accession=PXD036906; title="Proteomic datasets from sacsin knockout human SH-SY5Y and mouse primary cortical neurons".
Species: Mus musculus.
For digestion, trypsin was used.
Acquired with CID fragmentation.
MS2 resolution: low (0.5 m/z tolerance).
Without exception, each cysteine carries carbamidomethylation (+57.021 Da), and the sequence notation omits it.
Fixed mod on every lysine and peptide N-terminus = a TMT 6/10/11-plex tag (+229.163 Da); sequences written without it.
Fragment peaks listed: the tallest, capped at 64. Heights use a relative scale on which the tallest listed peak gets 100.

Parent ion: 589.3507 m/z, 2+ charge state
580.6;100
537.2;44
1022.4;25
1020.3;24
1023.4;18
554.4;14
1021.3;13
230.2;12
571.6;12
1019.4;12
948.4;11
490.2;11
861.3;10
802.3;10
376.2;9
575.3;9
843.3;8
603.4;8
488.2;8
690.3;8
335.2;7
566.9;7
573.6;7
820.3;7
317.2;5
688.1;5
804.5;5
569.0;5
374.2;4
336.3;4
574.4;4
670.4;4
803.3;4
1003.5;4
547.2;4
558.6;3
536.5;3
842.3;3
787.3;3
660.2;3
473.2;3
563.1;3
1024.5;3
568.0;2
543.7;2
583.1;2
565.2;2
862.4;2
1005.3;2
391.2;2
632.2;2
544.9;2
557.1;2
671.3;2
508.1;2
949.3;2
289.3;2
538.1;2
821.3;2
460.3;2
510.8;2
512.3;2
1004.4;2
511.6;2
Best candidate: SGNSLNK
How sure: 0.99
Competing matches: -
Precursor error: +0.0 ppm; Cleavages seen: 6 of 6; From protein: Arf-GAP with GTPase, ANK repeat and PH domain-containing protein 2 (Agap2, Q3UHD9); Taxon: Mus musculus; Observed mass: 1176.687 Da
Fragment ions:
580.6;100 "prec-H2O++"
537.2;44 "none"
1022.4;25 "none"
1020.3;24 "none"
1023.4;18 "none"
554.4;14 "none"
1021.3;13 "none"
230.2;12 "none"
571.6;12 "none"
1019.4;12 "none"
948.4;11 "none"
490.2;11 "y2+"
861.3;10 "y6+"
802.3;10 "b6+"
376.2;9 "y1+"
575.3;9 "b4+"
843.3;8 "none"
603.4;8 "y3+"
488.2;8 "b3+"
690.3;8 "none"
335.2;7 "none"
566.9;7 "none"
573.6;7 "none"
820.3;7 "none"
317.2;5 "b1+"
688.1;5 "none"
804.5;5 "y5+"
569.0;5 "none"
374.2;4 "b2+"
336.3;4 "none"
574.4;4 "none"
670.4;4 "b5-H2O+"
803.3;4 "b6+ M+1"
1003.5;4 "none"
547.2;4 "none"
558.6;3 "none"
536.5;3 "none"
842.3;3 "none"
787.3;3 "none"
660.2;3 "none"
473.2;3 "y2-NH3+"
563.1;3 "none"
1024.5;3 "none"
568.0;2 "none"
543.7;2 "none"
583.1;2 "none"
565.2;2 "none"
862.4;2 "y6+ M+1"
1005.3;2 "none"
391.2;2 "none"
632.2;2 "none"
544.9;2 "none"
557.1;2 "none"
671.3;2 "none"
508.1;2 "none"
949.3;2 "none"
289.3;2 "none"
538.1;2 "none"
821.3;2 "none"
460.3;2 "none"
510.8;2 "none"
512.3;2 "none"
1004.4;2 "none"
511.6;2 "none"